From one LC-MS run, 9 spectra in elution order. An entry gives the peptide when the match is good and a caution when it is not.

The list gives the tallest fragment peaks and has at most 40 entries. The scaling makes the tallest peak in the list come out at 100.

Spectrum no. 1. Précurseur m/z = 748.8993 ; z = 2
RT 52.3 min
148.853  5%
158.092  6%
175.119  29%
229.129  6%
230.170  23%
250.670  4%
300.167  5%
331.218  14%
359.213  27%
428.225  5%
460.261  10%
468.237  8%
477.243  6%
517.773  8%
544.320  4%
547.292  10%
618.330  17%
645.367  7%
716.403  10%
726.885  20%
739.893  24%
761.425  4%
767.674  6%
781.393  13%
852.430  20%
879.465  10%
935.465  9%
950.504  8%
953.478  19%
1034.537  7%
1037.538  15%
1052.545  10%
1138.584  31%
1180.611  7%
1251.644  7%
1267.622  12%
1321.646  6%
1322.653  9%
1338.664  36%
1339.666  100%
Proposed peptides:
* [+229.1629]-ETSAYATVQAAR (confidence 0.99)
Peak annotations:
ion	m/z
y1-NH3	158.092
y1	175.119
y2-NH3	229.129
tag ion	230.170
y3-NH3	300.167
a1	331.218
b1	359.213
y4-NH3	428.225
b2	460.261
y5	544.320
b3	547.292
b4	618.330
y6	645.367
y7	716.403
p-H2O(2+)	739.893
b5	781.393
b6	852.430
y8	879.465
b7-H2O	935.465
y9	950.504
b7	953.478
b8-H2O	1034.537
y10	1037.538
b8	1052.545
y11	1138.584
b9	1180.611
b10	1251.644

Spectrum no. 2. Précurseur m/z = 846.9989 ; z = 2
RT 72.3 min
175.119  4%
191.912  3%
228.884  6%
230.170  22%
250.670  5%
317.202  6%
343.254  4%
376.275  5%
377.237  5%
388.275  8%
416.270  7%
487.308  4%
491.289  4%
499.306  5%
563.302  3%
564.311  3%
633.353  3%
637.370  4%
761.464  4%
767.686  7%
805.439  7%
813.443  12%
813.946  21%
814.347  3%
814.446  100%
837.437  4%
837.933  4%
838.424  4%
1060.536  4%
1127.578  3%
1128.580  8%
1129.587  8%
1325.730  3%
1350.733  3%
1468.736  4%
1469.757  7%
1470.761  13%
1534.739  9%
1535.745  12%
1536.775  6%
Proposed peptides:
* [+229.1629]-ITSTGATTLQNK[+229.1629] (confidence 0.60)
* anything else (confidence 0.40)
Peak annotations:
ion	m/z
tag ion	230.170
b1	343.254
y1	376.275
y11	1350.733

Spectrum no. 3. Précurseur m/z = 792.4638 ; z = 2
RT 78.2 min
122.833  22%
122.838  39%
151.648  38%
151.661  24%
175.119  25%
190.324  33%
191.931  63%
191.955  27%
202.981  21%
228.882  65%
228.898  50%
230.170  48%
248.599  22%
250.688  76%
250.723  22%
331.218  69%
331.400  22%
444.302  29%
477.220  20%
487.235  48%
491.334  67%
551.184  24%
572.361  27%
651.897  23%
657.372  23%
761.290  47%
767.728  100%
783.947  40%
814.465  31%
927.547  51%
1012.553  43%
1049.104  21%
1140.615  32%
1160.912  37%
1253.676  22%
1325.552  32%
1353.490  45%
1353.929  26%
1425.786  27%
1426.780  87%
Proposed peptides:
* [+229.1629]-TIQGAGGLPVGTAGR (confidence 0.90)
Protein: Probable tRNA sulfurtransferase (thiI, A0AAP8J2U5)
Peak annotations:
ion	m/z
y1	175.119
tag ion	230.170
b1	331.218
b2	444.302
b3	572.361
y7	657.372
p-NH3(2+)	783.947
b7	814.465
b8	927.547
y12	1012.553
y13	1140.615

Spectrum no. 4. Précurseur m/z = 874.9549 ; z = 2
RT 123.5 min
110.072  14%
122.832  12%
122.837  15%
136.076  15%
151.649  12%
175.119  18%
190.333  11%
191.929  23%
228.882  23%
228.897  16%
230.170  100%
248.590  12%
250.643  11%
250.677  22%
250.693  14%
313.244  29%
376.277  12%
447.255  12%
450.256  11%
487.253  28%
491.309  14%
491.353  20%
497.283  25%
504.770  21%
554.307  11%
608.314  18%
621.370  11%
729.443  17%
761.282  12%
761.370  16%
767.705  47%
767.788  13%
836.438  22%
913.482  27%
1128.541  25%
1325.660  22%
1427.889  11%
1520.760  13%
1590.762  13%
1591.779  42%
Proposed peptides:
* [+229.1629]-GYASLDYEIIGYR (confidence 0.90)
Protein: Elongation factor 4 (lepA, A0AAQ2RWW1)
Peak annotations:
ion	m/z
immonium Y	136.076
y1	175.119
tag ion	230.170
b2	450.256
y5	621.370
b6	836.438
y7	913.482
b8	1128.541

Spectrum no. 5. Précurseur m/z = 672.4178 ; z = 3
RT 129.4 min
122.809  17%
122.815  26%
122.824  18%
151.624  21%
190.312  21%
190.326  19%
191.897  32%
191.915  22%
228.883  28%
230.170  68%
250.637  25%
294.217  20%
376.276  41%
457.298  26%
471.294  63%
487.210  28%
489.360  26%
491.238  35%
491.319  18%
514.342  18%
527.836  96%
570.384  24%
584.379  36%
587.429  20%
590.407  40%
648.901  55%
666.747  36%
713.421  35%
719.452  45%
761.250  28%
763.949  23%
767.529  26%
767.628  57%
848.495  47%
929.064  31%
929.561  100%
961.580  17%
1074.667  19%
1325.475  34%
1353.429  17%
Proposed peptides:
* [+229.1629]-K[+229.1629]PQELIEETLK[+229.1629] (confidence 0.99)
Peak annotations:
ion	m/z
tag ion	230.170
b1(2+)	294.217
y1	376.276
b4(2+)	471.294
y2	489.360
b5(2+)	527.836
b6(2+)	584.379
b1	587.429
y3	590.407
b7(2+)	648.901
p-NH3(3+)	666.747
b8(2+)	713.421
y4	719.452
b9(2+)	763.949
y5	848.495
y6	961.580
y7	1074.667

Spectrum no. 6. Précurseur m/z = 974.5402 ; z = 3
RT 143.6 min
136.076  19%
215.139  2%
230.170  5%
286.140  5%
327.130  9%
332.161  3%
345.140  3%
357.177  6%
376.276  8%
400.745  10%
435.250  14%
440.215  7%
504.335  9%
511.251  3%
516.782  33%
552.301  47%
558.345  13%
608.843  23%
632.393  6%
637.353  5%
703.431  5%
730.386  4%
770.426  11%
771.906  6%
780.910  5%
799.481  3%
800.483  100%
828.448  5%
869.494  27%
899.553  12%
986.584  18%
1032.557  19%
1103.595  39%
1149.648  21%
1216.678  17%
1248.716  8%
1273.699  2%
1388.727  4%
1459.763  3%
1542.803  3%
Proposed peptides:
* [+229.1629]-TNLPDVYAIGDATLVYSVPAQQK[+229.1629] (confidence 0.99)
Peak annotations:
ion	m/z
immonium Y	136.076
int. TL	215.139
tag ion	230.170
int. IGD	286.140
int. GDAT	345.140
int. AIGD	357.177
y1	376.276
y5(2+)	400.745
int. NLPD	440.215
y2	504.335
b3	558.345
y3	632.393
y4	703.431
b5	770.426
y5	800.483
b6	869.494
y6	899.553
y7	986.584
b7	1032.557
b8	1103.595
y8	1149.648
b9	1216.678
y9	1248.716
b10	1273.699
b11	1388.727
b12	1459.763
b13-H2O	1542.803

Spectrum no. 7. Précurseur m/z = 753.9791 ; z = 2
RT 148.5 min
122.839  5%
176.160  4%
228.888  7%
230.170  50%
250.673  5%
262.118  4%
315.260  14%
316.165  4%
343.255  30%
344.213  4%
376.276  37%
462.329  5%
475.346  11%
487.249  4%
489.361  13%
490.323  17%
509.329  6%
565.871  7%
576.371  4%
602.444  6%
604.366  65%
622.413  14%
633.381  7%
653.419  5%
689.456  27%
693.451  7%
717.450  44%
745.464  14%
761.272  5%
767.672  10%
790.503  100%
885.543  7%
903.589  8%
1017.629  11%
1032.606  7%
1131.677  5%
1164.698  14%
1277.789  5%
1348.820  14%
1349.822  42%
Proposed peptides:
* [+229.1629]-LFNIPAFVK[+229.1629] (confidence 0.99)
Peak annotations:
ion	m/z
tag ion	230.170
int. FN	262.118
a1	315.260
int. PAF	316.165
b1	343.255
y1	376.276
a2	462.329
y2	475.346
b2	490.323
a3	576.371
b3	604.366
y3	622.413
a4	689.456
y4	693.451
b4	717.450
p-NH3(2+)	745.464
y5	790.503
b6	885.543
y6	903.589
y7	1017.629
b7	1032.606
b8	1131.677
y8	1164.698

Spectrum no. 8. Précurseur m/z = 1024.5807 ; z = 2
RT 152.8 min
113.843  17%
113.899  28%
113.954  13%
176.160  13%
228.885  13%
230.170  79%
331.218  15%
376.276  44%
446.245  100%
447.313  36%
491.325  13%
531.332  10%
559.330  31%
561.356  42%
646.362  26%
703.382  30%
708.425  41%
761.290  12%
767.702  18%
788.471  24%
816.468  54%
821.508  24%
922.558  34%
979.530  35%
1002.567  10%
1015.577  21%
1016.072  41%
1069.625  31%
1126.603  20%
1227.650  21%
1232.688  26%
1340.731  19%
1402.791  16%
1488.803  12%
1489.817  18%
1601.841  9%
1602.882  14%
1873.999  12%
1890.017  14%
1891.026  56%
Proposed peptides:
* [+229.1629]-TDLSGLYFTLFNAK[+229.1629] (confidence 0.99)
Protein: Large-conductance mechanosensitive channel (mscL, A0A171JA73)
Peak annotations:
ion	m/z
tag ion	230.170
b1	331.218
y1	376.276
b2	446.245
y2	447.313
a3	531.332
b3	559.330
y3	561.356
b4	646.362
b5	703.382
y4	708.425
a6	788.471
b6	816.468
y5	821.508
y6	922.558
b7	979.530
p-H2O(2+)	1015.577
p-NH3(2+)	1016.072
y7	1069.625
b8	1126.603
b9	1227.650
y8	1232.688
b10	1340.731
y10	1402.791
y11	1489.817
b12	1601.841

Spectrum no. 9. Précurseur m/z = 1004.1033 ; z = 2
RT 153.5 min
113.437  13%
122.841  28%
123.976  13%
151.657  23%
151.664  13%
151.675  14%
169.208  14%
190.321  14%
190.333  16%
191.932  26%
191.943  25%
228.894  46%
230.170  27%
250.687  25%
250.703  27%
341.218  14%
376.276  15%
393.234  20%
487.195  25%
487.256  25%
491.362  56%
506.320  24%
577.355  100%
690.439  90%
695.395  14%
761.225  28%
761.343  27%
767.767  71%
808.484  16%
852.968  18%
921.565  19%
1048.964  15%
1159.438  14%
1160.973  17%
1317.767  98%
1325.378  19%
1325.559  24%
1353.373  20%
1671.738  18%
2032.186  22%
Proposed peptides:
* [+229.1629]-YLAIPEAVLITSMK[+229.1629] (confidence 0.99)
Protein: Glycine--tRNA ligase beta subunit (glyS, A0AAQ2MWV7)
Peak annotations:
ion	m/z
tag ion	230.170
y1	376.276
b1	393.234
b2	506.320
b3	577.355
b4	690.439
y4	695.395
y5	808.484
y6	921.565
y10	1317.767

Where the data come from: The sample under study is from Lacticaseibacillus rhamnosus. The sample: strain: BS-Pro-8 (KCTC 15876BP); material: bacterial vesicles (extracellular vesicles and cell-derived vesicles, pooled); method: TMT 6-plex, nano-LC C18, Orbitrap Exploris 480; tmt channels: extracellular vesicles and cell-derived vesicles. Protein digestion was performed with trypsin. How were the ions fragmented? By HCD.